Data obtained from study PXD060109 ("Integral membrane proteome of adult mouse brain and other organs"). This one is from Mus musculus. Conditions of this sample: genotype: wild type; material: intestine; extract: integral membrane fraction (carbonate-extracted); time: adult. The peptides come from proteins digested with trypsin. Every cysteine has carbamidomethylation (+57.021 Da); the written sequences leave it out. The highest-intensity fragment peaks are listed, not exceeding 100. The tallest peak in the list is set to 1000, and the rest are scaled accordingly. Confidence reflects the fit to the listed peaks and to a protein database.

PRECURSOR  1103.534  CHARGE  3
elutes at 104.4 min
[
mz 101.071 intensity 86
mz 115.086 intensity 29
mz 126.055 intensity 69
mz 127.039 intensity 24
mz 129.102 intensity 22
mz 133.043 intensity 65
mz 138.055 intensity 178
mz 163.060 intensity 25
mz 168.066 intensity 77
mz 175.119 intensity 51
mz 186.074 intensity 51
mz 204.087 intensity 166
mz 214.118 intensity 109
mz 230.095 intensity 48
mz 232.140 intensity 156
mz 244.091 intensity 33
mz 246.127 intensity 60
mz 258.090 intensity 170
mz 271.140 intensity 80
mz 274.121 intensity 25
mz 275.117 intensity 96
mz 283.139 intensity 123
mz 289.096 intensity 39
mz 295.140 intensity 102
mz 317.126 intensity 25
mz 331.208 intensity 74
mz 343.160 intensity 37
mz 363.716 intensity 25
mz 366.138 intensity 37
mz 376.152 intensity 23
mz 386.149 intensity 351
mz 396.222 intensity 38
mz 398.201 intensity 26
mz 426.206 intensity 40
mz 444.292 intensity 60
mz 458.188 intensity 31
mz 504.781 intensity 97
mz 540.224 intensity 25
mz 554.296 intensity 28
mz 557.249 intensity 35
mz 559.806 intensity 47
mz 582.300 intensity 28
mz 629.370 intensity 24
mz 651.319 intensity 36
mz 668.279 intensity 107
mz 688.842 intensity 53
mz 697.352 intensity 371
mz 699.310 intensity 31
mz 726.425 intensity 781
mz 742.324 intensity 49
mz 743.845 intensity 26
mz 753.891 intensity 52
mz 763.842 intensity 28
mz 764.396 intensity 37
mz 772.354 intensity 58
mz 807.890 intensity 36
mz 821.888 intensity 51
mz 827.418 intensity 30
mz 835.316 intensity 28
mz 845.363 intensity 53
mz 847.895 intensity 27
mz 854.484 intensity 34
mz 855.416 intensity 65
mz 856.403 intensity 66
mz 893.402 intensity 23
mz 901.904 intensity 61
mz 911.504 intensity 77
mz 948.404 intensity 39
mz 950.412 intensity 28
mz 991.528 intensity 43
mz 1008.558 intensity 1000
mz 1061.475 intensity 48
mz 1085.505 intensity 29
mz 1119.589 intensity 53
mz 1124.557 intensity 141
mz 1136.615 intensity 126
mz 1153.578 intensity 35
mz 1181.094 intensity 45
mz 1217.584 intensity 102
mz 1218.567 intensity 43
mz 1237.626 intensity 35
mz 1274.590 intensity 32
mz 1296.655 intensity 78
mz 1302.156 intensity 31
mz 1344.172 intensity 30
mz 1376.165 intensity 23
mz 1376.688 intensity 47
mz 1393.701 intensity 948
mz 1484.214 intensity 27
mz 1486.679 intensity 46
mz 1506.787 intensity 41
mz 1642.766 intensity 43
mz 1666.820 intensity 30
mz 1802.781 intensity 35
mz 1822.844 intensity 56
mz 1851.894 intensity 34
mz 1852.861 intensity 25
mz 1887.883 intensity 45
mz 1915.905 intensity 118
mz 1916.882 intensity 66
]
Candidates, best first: {"VNEDTM(ox)ELIRGPDGVCIPCQPGQPGQLVGR": "99%"}
Mods: oxidation on M6
Elemental formula: C137H226N42O47S3
Calculated monoisotopic mass: 3307.5748 Da
Share of listed intensity explained: 77%
Protein match: Long-chain fatty acid transport protein 4 (Slc27a4, Q91VE0)
Protein positions: 421-450
Taxon: Mus musculus
Explained peaks: 101.07 -> Q immonium | 133.04 -> C(cam) immonium | 175.12 -> y1 | 214.12 -> b2 | 230.10 -> int(PC-28) | 232.14 -> y2 | 244.09 -> int(NE) | 246.13 -> int(CI-28) | 258.09 -> int(PC) | 274.12 -> int(CI) | 283.14 -> int(QPG) | 289.10 -> int(CQ) | 317.13 -> int(GVC) | 331.21 -> y3 | 343.16 -> b3 | 363.72 -> y7(2+) | 386.15 -> int(PCQ) | 396.22 -> int(PGQL) | 426.21 -> int(RGPD) | 444.29 -> y4 | 458.19 -> b4 | 504.78 -> y10(2+) | 540.22 -> int(PCQPG) | 629.37 -> y6 | 668.28 -> int(PCQPGQ) | 688.84 -> y13-17(2+) | 697.35 -> y13(2+) | 726.43 -> y7 | 743.85 -> b13(2+) | 753.89 -> y14(2+) | 763.84 -> b14-17(2+) | 772.35 -> b14(2+) | 821.89 -> b15(2+) | 835.32 -> b7 | 854.48 -> y8 | 893.40 -> b16-17(2+) | 901.90 -> b16(2+) | 911.50 -> y9 | 948.40 -> b8 | 991.53 -> y10-17 | 1008.56 -> y10 | 1061.48 -> b9 | 1119.59 -> y11-17 | 1124.56 -> y21(2+) | 1136.62 -> y11 | 1153.58 -> b10-64 | 1181.09 -> y22(2+) | 1217.58 -> b10 | 1237.63 -> y23(2+) | 1274.59 -> b11 | 1296.66 -> y12 | 1302.16 -> y24(2+) | 1393.70 -> y13 | 1486.68 -> b13 | 1506.79 -> y14 | 1642.77 -> b15 | 1666.82 -> y15 | 1802.78 -> b16 | 1851.89 -> b17-64 | 1887.88 -> a17 | 1915.91 -> b17